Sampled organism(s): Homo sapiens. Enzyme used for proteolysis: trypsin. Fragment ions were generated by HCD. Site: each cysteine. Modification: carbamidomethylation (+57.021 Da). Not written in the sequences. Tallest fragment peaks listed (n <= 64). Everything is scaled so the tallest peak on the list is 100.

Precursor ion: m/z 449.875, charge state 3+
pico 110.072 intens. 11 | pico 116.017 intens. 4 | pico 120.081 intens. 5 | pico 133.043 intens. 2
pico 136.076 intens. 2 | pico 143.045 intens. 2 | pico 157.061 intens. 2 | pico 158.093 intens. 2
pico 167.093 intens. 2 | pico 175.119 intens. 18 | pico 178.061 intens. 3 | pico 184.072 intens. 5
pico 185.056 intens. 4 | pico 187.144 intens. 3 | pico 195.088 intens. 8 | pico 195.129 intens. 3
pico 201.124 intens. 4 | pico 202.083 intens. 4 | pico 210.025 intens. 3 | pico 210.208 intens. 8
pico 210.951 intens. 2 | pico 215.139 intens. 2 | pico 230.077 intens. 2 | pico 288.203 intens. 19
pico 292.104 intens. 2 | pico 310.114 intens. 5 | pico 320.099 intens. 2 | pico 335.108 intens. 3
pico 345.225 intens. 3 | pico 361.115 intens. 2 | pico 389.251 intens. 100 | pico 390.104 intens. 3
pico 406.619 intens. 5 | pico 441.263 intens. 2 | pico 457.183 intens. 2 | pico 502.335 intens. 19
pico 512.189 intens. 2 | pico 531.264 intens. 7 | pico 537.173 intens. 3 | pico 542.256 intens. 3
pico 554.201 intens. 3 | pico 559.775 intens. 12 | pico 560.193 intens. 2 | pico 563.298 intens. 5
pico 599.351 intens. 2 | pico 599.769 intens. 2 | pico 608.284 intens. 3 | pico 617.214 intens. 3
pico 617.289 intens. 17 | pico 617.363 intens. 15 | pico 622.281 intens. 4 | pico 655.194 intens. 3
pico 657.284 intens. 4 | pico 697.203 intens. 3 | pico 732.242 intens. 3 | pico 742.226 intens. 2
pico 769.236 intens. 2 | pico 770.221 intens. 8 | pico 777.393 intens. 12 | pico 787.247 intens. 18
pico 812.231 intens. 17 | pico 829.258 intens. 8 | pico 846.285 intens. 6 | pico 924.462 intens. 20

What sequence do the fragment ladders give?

Precursor: m/z 449.875; charge: 3+; neutral mass: 1346.603 Da.

From the C-terminus, the y series, with water plus one proton (19.018) as its origin:
y1 175.119: +156.101 = R
y2 288.203: +113.084 = L/I
y3 389.251: +101.048 = T
y4 502.335: +113.084 = L/I
y5 617.363: +115.028 = D
y6 777.393: +160.030 = C(+57.02)
y7 924.462: +147.069 = F
The whole peptide (MH+) lies 423.15 above the last y ion, matching residues left unassigned

b series, reading in from the N-terminus, initial value a proton (1.007):
b2 230.077: +229.070 = a mass that would fit D + N
b ion 846.285: +616.208 = residues left unassigned

Joining the ladders at b 230.077 and y 924.462: 194.08 = a mass that would fit G + H

The steps fix (229.070 Da)(194.08 Da)FCDLTLR, where a mass stands for residues that they leave open. Mass does not tell L from I, so L stands for either.

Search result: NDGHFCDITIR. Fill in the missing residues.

229.070 Da is ND, whose residues add up to 229.070.
194.08 Da is GH, whose residues add up to 194.080.
The whole peptide comes to 1346.604 Da, against 1346.603 measured.

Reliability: 0.99
Peak assignments: 110.072: Imm-H | 120.081: Imm-F | 133.043: Imm-C(cam) | 158.093: y1-NH3 | 167.093: int(GH-CO) | 175.119: y1 | 187.144: int(IT-CO) | 195.088: int(GH) | 195.129: y3++ | 202.083: a2 | 215.139: int(IT) | 230.077: b2 | 288.203: y2 | 310.114: int(DGH) | 389.251: y3 | 457.183: int(DGHF) | 502.335: y4 | 531.264: y8++ | 554.201: b5-NH3 | 559.775: y9++ | 560.193: int(HFCD) | 599.351: y5-H2O | 608.284: y10-H2O++ | 617.289: y10++ | 617.363: y5 | 777.393: y6 | 829.258: b7-NH3 | 846.285: b7 | 924.462: y7